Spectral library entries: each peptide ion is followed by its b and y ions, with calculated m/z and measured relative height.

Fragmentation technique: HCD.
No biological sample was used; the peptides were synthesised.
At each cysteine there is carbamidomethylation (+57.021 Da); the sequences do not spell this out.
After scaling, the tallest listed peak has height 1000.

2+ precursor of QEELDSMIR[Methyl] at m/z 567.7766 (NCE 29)
> 635.3181/1000 "y5+"
> 520.2912/640 "y4+"
> 877.4448/530 "y7+"
> 748.4022/420 "y6+"
> 189.1346/230 "y1+"
> 302.2187/180 "y2+"
> 433.2592/140 "y3+"
> 258.1085/120 "b2+"
> 1006.4874/120 "y8+"
> 387.1510/80 "b3+"
> 374.7047/30 "y6++"

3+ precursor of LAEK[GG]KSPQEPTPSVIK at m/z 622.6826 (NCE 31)
> 741.4505/1000 "y7+"
> 185.1284/410 "b2+"
> 543.3501/410 "y5+"
> 841.4596/380 "y14++"
> 876.9781/330 "y15++"
> 371.2289/320 "y7++"
> 776.9383/220 "y13++"
> 870.4931/210 "y8+"
> 563.2986/190 "b9++"
> 147.1128/170 "y1+"
> 548.3058/160 "y10++"
> 655.8694/160 "y12++"
> 771.4359/150 "b6+"
> 260.1969/130 "y2+"
> 1095.6045/120 "y10+"
> 1125.5898/100 "b9+"
> 1182.6365/100 "y11+"
> 556.3090/90 "b4+"
> 644.3978/90 "y6+"
> 803.9254/90 "b14++"
> 498.7773/70 "b8++"
> 684.4039/60 "b5+"
> 754.3912/60 "b13++"
> 662.3488/50 "b11++"
> 314.1711/40 "b3+"
> 591.8219/30 "y11++"
> 996.5472/30 "b8+"
> 998.5517/30 "y9+"
> 1310.7314/30 "y12+"
> 272.1787/20 "y5++"
> 359.2653/20 "y3+"
> 434.7480/20 "b7++"
> 446.2973/20 "y4+"
> 499.7795/20 "y9++"
> 611.8250/20 "b10++"
> 860.4674/20 "b15++"
> 1323.6903/20 "b11+"
> 435.7502/10 "y8++"

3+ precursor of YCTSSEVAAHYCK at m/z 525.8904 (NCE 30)
> 147.1128/1000 "y1+"
> 749.3399/1000 "y6+"
> 626.7850/680 "y11++"
> 470.2068/470 "y3+"
> 607.2657/450 "y4+"
> 678.3028/450 "y5+"
> 706.8003/440 "y12++"
> 576.2611/420 "y10++"
> 324.1013/400 "b2+"
> 307.1435/390 "y2+"
> 424.7078/350 "y7++"
> 848.4083/350 "y7+"
> 1064.4829/340 "y9+"
> 898.3611/320 "b8+"
> 532.7451/160 "y9++"
> 489.2291/150 "y8++"

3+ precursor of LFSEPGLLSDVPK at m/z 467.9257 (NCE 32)
> 244.1656/1000 "y2+"
> 658.3770/470 "y6+"
> 463.2713/410 "y9++"
> 545.2930/230 "y5+"
> 343.2340/210 "y3+"
> 261.1598/200 "b2+"
> 631.3086/170 "b6+"
> 828.4825/170 "y8+"
> 477.2344/160 "b4+"
> 147.1128/120 "y1+"
> 925.5353/120 "y9+"
> 348.1918/90 "b3+"
> 771.4611/80 "y7+"

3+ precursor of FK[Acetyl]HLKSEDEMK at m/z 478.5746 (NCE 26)
> 558.7713/1000 "y9++"
> 643.8241/490 "y10++"
> 738.2974/430 "y6+"
> 278.1533/420 "y2+"
> 578.7853/360 "b9++"
> 147.1128/320 "y1+"
> 455.2401/310 "b3+"
> 348.7132/260 "b5++"
> 318.1812/240 "b2+"
> 514.2640/170 "b8++"
> 568.3242/150 "b4+"
> 866.3924/140 "y7+"
> 407.1959/120 "y3+"
> 433.6998/120 "y7++"
> 490.2419/120 "y8++"
> 522.2228/110 "y4+"
> 651.2654/90 "y5+"
> 456.7505/70 "b7++"
> 392.2292/60 "b6++"
> 979.4765/60 "y8+"
> 1156.5634/50 "b9+"
> 369.6524/40 "y6++"
> 912.4938/10 "b7+"
> 1027.5208/10 "b8+"

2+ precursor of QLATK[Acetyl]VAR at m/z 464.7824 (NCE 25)
> 687.4148/1000 "y6+"
> 616.3777/470 "y5+"
> 345.2245/450 "y3+"
> 515.3300/430 "y4+"
> 308.6925/360 "y5++"
> 246.1561/350 "y2+"
> 344.2110/340 "y6++"
> 242.1499/180 "b2+"
> 175.1190/140 "y1+"
> 800.4988/80 "y7+"
> 313.1870/50 "b3+"
> 258.1686/40 "y4++"
> 414.2347/40 "b4+"
> 400.7531/30 "y7++"

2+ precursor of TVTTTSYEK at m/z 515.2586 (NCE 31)
> 829.3938/1000 "y7+"
> 201.1234/360 "b2+"
> 627.2985/190 "y5+"
> 728.3461/180 "y6+"
> 526.2507/110 "y4+"
> 147.1128/80 "y1+"
> 439.2187/80 "y3+"
> 276.1554/70 "y2+"
> 302.1711/30 "b3+"
> 928.4622/20 "y8+"